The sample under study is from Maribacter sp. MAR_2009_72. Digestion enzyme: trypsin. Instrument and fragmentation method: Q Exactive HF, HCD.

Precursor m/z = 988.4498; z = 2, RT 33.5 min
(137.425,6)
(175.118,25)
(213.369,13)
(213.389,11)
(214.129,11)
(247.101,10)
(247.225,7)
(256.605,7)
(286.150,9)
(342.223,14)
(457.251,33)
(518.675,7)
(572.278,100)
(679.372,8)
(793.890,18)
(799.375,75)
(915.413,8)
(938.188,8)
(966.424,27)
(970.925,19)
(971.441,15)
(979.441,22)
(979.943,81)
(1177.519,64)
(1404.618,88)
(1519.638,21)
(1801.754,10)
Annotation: y1 +R (175.118) | y6 (799.375) | y12 (1404.618) | y13 +D (1519.638) | b2 +GR (214.129) | b3 +K (342.223) | b4 +D (457.251) | b5 +D (572.278) | b9 (915.413) | b11 +FD (1177.519) | b16 (1801.754) | y2-17 (286.150) | precursor-18^2 (979.441) | precursor-17^2 (979.943)
Peptide: GRKDDGNTAFDTMTYQR [90%]
Formula: C81H126N26O30S | Error: -0.2 ppm | Share of listed intensity explained: 78% | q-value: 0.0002 | Protein: 3-isopropylmalate dehydrogenase (leuB, A0ABY0UGH7) | Neutral mass: 1974.885 Da | Stretches of unproven order: G1-R2, G6-A9, F10-D11, T12-Q16